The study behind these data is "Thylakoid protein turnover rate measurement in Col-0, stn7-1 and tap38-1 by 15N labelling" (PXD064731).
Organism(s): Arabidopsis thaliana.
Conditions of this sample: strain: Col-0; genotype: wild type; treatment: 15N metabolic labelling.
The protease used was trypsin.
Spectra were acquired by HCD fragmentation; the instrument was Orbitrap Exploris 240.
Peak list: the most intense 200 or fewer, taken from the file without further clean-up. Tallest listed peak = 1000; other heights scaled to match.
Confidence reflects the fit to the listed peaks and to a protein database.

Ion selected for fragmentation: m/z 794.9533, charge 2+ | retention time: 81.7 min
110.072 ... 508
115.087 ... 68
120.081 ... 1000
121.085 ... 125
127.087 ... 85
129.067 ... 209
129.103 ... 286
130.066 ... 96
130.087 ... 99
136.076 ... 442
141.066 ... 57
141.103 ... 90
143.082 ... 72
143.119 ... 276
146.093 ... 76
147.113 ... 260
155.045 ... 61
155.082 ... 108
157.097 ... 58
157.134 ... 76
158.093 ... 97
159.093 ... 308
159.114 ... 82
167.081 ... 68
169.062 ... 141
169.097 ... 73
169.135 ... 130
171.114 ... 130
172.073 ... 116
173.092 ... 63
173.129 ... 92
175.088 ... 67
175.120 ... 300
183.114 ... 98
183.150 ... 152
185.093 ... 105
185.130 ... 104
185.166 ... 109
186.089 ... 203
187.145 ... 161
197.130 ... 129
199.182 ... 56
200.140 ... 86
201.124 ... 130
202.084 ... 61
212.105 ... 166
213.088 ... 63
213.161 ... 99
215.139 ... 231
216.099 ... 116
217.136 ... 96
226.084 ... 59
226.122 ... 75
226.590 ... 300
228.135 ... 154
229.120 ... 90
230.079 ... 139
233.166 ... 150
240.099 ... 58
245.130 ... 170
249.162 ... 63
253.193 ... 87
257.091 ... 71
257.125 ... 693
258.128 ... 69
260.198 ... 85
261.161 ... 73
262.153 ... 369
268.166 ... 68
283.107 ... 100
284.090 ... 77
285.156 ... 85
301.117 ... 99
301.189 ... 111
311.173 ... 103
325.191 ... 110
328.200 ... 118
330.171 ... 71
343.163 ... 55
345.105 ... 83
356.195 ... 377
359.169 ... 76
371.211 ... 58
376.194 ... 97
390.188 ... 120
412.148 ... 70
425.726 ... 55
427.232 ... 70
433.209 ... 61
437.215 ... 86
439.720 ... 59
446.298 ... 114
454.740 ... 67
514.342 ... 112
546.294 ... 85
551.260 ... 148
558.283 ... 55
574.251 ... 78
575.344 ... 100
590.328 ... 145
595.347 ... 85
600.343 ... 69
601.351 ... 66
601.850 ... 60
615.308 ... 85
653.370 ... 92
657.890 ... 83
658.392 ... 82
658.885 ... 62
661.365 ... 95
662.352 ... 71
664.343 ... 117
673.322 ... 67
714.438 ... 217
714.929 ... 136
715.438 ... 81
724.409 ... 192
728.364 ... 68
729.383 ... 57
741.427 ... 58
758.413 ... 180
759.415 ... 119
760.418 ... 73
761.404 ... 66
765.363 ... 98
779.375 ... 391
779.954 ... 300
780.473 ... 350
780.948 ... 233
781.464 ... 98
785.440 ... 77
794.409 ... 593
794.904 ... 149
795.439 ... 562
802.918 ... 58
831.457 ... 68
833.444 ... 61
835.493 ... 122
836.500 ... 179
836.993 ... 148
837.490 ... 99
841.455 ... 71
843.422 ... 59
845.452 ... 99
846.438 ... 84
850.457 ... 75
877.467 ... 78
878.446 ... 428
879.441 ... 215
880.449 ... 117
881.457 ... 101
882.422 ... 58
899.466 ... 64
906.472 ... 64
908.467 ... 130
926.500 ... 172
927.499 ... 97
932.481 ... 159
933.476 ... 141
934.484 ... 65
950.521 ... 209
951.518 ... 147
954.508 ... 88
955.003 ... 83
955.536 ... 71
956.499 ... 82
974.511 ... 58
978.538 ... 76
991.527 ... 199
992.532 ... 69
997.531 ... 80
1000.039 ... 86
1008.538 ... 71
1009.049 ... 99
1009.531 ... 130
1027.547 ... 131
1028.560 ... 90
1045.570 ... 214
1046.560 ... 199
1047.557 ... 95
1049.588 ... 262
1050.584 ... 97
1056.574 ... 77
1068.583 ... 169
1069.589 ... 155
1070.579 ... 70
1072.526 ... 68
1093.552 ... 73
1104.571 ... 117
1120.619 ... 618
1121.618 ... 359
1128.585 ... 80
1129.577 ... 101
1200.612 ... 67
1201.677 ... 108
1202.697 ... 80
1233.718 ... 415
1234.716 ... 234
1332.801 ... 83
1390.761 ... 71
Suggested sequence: AGQVIAVDFIESVIK
Certainty: very high, 99%
Alternative assignments: none found
Calculated mass: 1587.8872 Da
Mass error: +3.0 ppm
Share of listed intensity explained: 24%
Fragment ions: 120.08 imm F, 121.09 imm F M+1, 129.07 b2, 129.10 y1-18, 130.09 y1-17, 147.11 y1, 240.10 b3-17, 257.13 b3, 258.13 b3 M+1, 260.20 y2, 285.16 int. GQV, 328.20 a4, 356.20 b4, 433.21 int. AVDF, 446.30 y4, 575.34 y5, 657.89 y12-18^2, 658.39 y12-18^2 M+1, 835.49 y7, 950.52 y8, 951.52 y8 M+1, 997.53 b10-17, 1049.59 y9, 1050.58 y9 M+1, 1120.62 y10, 1121.62 y10 M+1, 1233.72 y11, 1234.72 y11 M+1, 1332.80 y12